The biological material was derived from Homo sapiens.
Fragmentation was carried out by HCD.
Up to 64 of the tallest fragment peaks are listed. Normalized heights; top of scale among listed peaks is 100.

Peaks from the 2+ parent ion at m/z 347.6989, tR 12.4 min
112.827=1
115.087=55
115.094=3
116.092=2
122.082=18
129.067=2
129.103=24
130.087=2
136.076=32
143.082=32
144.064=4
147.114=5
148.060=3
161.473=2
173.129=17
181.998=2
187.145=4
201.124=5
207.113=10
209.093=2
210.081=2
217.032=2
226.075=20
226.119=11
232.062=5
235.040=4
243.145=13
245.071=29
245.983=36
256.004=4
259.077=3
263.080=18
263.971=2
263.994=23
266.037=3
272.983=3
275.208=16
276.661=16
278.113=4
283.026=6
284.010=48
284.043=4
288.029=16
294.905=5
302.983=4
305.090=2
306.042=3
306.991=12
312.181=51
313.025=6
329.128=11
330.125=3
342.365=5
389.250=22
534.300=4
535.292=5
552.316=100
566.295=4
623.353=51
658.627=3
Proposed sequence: AAYNKK
Assignment confidence: 98%
Chemical formula: C31H51N9O9
Explained intensity: 54%
Bond coverage: 5 of 5
Species: Homo sapiens
Residues the ladder does not order: none
Peak annotations:
112.827=1 unknown
115.087=55 a2
115.094=3 unknown
116.092=2 a2 13C
122.082=18 unknown
129.067=2 unknown
129.103=24 y1-H2O
130.087=2 y1-NH3
136.076=32 Imm-Y
143.082=32 b2
144.064=4 unknown
147.114=5 y1
148.060=3 unknown
161.473=2 unknown
173.129=17 unknown
181.998=2 unknown
187.145=4 unknown
201.124=5 unknown
207.113=10 unknown
209.093=2 unknown
210.081=2 unknown
217.032=2 unknown
226.075=20 unknown
226.119=11 unknown
232.062=5 unknown
235.040=4 unknown
243.145=13 int. NK
245.071=29 unknown
245.983=36 unknown
256.004=4 unknown
259.077=3 unknown
263.080=18 unknown
263.971=2 unknown
263.994=23 unknown
266.037=3 unknown
272.983=3 unknown
275.208=16 y2
276.661=16 y4++
278.113=4 int. YN
283.026=6 unknown
284.010=48 unknown
284.043=4 unknown
288.029=16 unknown
294.905=5 unknown
302.983=4 unknown
305.090=2 unknown
306.042=3 unknown
306.991=12 unknown
312.181=51 y5++
313.025=6 unknown
329.128=11 unknown
330.125=3 unknown
342.365=5 unknown
389.250=22 y3
534.300=4 unknown
535.292=5 y4-NH3
552.316=100 y4
566.295=4 unknown
623.353=51 y5
658.627=3 unknown